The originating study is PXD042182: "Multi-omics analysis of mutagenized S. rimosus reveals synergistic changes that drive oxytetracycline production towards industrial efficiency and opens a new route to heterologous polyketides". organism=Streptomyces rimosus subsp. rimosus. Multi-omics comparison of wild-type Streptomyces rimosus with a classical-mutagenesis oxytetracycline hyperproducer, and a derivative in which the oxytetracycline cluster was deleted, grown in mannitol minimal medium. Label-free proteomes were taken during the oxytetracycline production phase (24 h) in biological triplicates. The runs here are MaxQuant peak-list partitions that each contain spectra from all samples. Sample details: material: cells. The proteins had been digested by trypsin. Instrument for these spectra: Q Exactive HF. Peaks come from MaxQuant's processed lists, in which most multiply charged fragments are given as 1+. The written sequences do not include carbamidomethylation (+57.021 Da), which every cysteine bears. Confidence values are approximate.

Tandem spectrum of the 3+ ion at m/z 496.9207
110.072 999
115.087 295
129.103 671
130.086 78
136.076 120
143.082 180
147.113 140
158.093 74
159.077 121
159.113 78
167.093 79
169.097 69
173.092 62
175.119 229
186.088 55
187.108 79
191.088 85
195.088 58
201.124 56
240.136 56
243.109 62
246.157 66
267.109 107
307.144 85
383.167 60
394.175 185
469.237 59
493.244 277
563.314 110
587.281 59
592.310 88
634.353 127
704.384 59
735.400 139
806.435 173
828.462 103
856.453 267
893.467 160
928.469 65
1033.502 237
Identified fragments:
| m/z | ion |
|---|---|
| 147.113 | y1 +K |
| 307.144 | y2 +C |
| 394.175 | y3 +S |
| 493.244 | y4 +V |
| 592.310 | y5 +V |
| 1033.502 | y9 |
| 143.082 | b2 +AA |
| 129.103 | y1-H2O |
| 130.086 | y1-NH3 |
| 115.087 | a2 |
Proposed peptide: AANAKPTDQVVSCK
Conf.: 99%
Other contenders: none
Formula: C61H105N19O22S; Calculated mass: 1487.7402 Da; Error: +0.0 ppm; Observed mass: 1487.740 Da